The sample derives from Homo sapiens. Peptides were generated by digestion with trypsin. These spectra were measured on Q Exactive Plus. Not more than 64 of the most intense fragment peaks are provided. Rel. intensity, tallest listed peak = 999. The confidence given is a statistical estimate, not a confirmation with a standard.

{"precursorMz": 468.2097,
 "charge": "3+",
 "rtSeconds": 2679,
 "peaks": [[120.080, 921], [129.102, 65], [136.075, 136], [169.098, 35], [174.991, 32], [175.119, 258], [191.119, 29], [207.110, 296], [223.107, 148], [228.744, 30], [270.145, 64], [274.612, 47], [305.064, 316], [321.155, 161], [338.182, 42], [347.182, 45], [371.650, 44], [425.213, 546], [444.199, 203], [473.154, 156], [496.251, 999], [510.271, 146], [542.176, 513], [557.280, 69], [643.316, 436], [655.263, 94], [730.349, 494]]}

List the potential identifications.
{"HS[Phospho]PASLSFASYR": "secure"}

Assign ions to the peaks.
175.119 -> y1; 338.182 -> y2; 425.213 -> y3; 496.251 -> y4; 643.316 -> y5; 730.349 -> y6; 305.064 -> b2; 473.154 -> b4; 321.155 -> y2-17; 542.176 -> b5-18; 655.263 -> b6-18; 371.650 -> b7-18^2; 169.098 -> internal PA; 120.080 -> Imm-F; 136.075 -> Imm-Y